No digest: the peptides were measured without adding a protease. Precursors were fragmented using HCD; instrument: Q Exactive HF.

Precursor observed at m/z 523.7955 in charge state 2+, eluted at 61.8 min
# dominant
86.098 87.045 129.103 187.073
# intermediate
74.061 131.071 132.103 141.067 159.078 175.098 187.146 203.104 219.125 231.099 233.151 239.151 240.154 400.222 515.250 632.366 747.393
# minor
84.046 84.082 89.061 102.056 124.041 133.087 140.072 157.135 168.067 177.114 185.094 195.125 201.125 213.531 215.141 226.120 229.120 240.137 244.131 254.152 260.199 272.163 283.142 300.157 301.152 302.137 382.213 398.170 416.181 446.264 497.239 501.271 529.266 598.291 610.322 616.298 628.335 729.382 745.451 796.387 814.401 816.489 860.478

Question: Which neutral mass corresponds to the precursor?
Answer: That works out to 1045.576 Da: (m/z − 1.00728) × 2.

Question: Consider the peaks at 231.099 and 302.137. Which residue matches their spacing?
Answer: Difference 71.038, in line with alanine (A) (residue mass 71.037).

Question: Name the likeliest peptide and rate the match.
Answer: TEAISVGEKL (near certain, 99%)

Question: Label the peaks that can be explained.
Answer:
a1+: 74.06
immonium E-H2O: 84.05
immonium K-NH3: 84.08
immonium L/I: 86.10
immonium E: 102.06
y1+: 132.10
a2+: 203.10
internal-SVG-H2O: 226.12
b2+: 231.10
internal-SVG: 244.13
internal-AIS-H2O: 254.15
y2+: 260.20
internal-AIS: 272.16
b3+: 302.14
y4+: 446.26
y6+: 632.37
y7+: 745.45
y8+: 816.49

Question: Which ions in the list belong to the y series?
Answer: y1, y2, y4, y6, y7 and y8.

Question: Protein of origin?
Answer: CCR4-NOT transcription complex subunit 10 (CNOT10, Q9H9A5), residues 127 to 136.